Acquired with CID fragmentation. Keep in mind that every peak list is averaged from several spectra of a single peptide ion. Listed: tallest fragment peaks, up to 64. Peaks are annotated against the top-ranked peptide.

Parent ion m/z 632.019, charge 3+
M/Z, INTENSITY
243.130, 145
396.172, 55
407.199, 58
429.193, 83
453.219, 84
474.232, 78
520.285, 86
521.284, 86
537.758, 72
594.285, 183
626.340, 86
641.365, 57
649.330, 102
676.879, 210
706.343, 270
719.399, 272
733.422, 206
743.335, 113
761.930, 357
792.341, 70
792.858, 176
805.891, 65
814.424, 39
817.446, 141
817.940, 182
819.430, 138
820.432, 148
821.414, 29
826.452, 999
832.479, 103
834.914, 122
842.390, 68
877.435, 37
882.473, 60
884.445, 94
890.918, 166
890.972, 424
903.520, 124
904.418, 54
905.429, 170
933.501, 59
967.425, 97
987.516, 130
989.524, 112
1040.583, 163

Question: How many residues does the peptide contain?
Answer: Residue count: 17.

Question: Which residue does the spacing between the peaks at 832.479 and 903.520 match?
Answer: It works out to 71.041, which fits alanine (A) (residue mass 71.037).

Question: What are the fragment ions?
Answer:
| m/z | ion |
|---|---|
| 719.399 | y6 |
| 832.479 | y7 +L |
| 903.520 | y8 +A |
| 1040.583 | y9 +H |
| 641.365 | y11^2+ +QL |
| 676.879 | y12^2+ +A |
| 733.422 | y13^2+ +L |
| 761.930 | y14^2+ +G |
| 826.452 | y15^2+ +E |
| 890.972 | y16^2+ +E |
| 243.130 | b2 +LE |
| 429.193 | b4 +EG |
| 817.446 | y15-H2O^2+ |
| 817.940 | y15-NH3^2+ |
| 626.340 | precursor-NH3^3+ |
| 474.232 | PTFQ internal |

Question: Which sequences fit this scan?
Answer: LEEGLAQLHALPTFQVK (99%)